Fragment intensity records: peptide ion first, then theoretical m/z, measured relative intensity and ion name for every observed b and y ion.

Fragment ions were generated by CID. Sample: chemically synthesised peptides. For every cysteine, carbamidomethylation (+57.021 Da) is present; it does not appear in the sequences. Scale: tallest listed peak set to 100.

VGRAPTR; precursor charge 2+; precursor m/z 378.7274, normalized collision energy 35
	m/z=157.097, rel_int=6, ion=b2
	m/z=175.119, rel_int=22, ion=y1
	m/z=222.632, rel_int=2, ion=y4++
	m/z=241.148, rel_int=1, ion=b5++
	m/z=276.167, rel_int=1, ion=y2
	m/z=291.672, rel_int=7, ion=b6++
	m/z=300.682, rel_int=12, ion=y5++
	m/z=313.198, rel_int=7, ion=b3
	m/z=329.193, rel_int=100, ion=y6++
	m/z=373.219, rel_int=39, ion=y3
	m/z=444.257, rel_int=5, ion=y4
	m/z=481.288, rel_int=4, ion=b5
	m/z=582.336, rel_int=10, ion=b6
	m/z=600.358, rel_int=8, ion=y5

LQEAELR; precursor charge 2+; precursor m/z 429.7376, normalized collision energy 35
	m/z=175.119, rel_int=2, ion=y1
	m/z=242.150, rel_int=50, ion=b2
	m/z=288.203, rel_int=15, ion=y2
	m/z=371.193, rel_int=12, ion=b3
	m/z=373.196, rel_int=12, ion=y6++
	m/z=417.246, rel_int=5, ion=y3
	m/z=442.230, rel_int=2, ion=b4
	m/z=488.283, rel_int=23, ion=y4
	m/z=571.272, rel_int=4, ion=b5
	m/z=617.325, rel_int=100, ion=y5
	m/z=684.356, rel_int=1, ion=b6
	m/z=745.384, rel_int=4, ion=y6

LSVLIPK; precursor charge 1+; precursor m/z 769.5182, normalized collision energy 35
	m/z=244.166, rel_int=26, ion=y2
	m/z=300.192, rel_int=37, ion=b3
	m/z=357.250, rel_int=9, ion=y3
	m/z=413.276, rel_int=100, ion=b4
	m/z=470.334, rel_int=9, ion=y4
	m/z=526.360, rel_int=59, ion=b5
	m/z=569.402, rel_int=4, ion=y5
	m/z=623.413, rel_int=4, ion=b6
	m/z=656.434, rel_int=4, ion=y6

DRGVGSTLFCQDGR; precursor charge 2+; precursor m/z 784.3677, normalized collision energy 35
	m/z=232.140, rel_int=12, ion=y2
	m/z=272.135, rel_int=3, ion=b2
	m/z=428.225, rel_int=3, ion=b4
	m/z=467.243, rel_int=1, ion=b9++
	m/z=475.226, rel_int=2, ion=y4
	m/z=485.247, rel_int=1, ion=b5
	m/z=570.759, rel_int=1, ion=y10++
	m/z=572.279, rel_int=3, ion=b6
	m/z=620.293, rel_int=2, ion=y11++
	m/z=635.257, rel_int=5, ion=y5
	m/z=648.804, rel_int=1, ion=y12++
	m/z=673.326, rel_int=5, ion=b7
	m/z=697.312, rel_int=2, ion=b13++
	m/z=726.854, rel_int=100, ion=y13++
	m/z=895.409, rel_int=3, ion=y7
	m/z=933.479, rel_int=5, ion=b9
	m/z=996.457, rel_int=4, ion=y8
	m/z=1083.489, rel_int=3, ion=y9
	m/z=1093.510, rel_int=3, ion=b10
	m/z=1140.510, rel_int=7, ion=y10
	m/z=1221.568, rel_int=8, ion=b11
	m/z=1239.579, rel_int=3, ion=y11
	m/z=1296.600, rel_int=7, ion=y12
	m/z=1336.595, rel_int=37, ion=b12
	m/z=1393.616, rel_int=3, ion=b13